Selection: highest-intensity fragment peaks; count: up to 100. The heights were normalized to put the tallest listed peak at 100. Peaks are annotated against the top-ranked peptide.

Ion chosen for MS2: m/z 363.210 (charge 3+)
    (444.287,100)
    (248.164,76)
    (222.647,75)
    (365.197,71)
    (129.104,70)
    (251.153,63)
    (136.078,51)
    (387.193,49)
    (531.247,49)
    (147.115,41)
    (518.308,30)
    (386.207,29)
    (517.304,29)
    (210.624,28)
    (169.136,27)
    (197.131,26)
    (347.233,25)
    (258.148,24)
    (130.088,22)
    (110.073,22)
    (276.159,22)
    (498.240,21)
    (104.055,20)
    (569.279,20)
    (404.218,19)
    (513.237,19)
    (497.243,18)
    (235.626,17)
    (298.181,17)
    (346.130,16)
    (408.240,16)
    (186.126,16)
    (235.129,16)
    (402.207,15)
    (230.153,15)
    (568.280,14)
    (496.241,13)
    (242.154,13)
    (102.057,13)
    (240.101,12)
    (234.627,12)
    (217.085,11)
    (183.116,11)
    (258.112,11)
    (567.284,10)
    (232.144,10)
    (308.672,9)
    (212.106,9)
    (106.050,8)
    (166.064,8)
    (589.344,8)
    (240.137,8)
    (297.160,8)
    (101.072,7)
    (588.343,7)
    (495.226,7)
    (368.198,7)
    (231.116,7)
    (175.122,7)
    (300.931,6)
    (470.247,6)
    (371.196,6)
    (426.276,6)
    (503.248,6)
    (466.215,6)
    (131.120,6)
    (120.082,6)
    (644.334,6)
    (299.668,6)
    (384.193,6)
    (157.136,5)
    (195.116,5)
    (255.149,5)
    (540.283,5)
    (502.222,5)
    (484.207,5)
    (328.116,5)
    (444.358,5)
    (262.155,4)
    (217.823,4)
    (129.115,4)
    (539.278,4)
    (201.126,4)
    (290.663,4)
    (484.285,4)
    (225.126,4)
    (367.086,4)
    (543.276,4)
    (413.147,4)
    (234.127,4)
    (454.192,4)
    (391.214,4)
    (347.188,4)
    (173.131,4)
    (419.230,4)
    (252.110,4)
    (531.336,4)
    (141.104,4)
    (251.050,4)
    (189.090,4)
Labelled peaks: y4 at 444.287 | y2 at 248.164 | y4 2+ at 222.647 | y1-H2O at 129.104 | b5 at 531.247 | y1 at 147.115 | y3 at 347.233 | y1-NH3 at 130.088 | b5-H2O at 513.237 | int(PVT) at 298.181 | int(SEE) at 346.130 | b2 at 186.126 | b4 at 402.207 | y2-H2O at 230.153 | immonium E at 102.057 | b7 2+ at 371.196 | y4-H2O at 426.276 | a5 at 503.248 | b6 at 644.334 | b4-H2O at 384.193 | b3-H2O at 255.149 | int(SEE-H2O) at 328.116
Proposed sequence: GKSEELPVTK 99%
Modified residues: none
Formula: C47H82N12O17
Theoretical neutral mass: 1086.5921 Da
Share of listed intensity explained: 38%
Backbone bonds with an ion: 7 of 9
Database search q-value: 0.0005
Protein match: 30S ribosomal protein S20 (KII88_08495, A0AB35G1C5)
Species: Leuconostoc gelidum
Neutral mass: 1086.608 Da

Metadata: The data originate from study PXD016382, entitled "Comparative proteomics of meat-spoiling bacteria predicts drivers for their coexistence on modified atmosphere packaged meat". Sample conditions: material: bacterial cells; medium: meat simulation medium; time: exponential growth phase. The protein sample was treated with trypsin for digestion. These are HCD spectra acquired on Q Exactive HF-X.